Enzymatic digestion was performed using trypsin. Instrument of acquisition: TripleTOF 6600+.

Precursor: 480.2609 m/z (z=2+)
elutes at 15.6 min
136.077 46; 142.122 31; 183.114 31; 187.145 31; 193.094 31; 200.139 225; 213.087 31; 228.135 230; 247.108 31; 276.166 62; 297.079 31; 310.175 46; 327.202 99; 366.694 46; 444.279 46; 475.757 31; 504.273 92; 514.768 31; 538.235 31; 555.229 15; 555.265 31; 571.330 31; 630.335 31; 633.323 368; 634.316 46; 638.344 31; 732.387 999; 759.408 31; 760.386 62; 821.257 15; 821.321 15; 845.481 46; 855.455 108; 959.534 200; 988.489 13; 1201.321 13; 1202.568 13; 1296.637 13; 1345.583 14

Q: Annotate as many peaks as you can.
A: 200.14: a2, 228.14: b2, 276.17: y2, 310.18: b3-NH3, 327.20: b3, 366.69: y6^2+, 504.27: y4, 633.32: y5, 732.39: y6, 845.48: y7

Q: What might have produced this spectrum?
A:
1) NLVELDTR, firm, 99%

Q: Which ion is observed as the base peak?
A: The signal at m/z 732.387 is annotated y6: the last 6 residues (VELDTR), charge 1+.

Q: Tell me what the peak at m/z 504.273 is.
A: The peak at m/z 504.273 belongs to y4, i.e. the last 4 residues (LDTR), charge 1+.